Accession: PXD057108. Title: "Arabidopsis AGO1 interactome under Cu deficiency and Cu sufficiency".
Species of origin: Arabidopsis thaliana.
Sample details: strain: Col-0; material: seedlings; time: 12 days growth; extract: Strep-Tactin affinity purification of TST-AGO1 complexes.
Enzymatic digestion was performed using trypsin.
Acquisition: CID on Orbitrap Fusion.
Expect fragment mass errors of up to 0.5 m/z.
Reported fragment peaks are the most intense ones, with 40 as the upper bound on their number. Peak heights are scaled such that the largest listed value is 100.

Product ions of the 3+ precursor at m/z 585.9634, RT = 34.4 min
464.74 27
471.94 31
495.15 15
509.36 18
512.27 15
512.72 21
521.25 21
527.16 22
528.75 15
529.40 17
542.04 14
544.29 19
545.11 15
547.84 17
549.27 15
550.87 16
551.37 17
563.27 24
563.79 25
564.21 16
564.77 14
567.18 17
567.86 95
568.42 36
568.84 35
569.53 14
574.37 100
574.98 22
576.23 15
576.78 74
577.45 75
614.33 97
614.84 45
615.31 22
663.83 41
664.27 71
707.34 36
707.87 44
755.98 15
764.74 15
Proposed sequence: GGNNSVGELNRGEIPSR, 90%
Theoretical neutral mass: 1754.8660 Da
Precursor mass error: +1.4 ppm
Explained intensity: 22%
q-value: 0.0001
Precursor neutral mass: 1754.868 Da
Marked peaks: y8++ (464.74) | y9++ (521.25) | y11++ (614.33) | y12++ (664.27) | y13++ (707.87) | y14++ (764.74)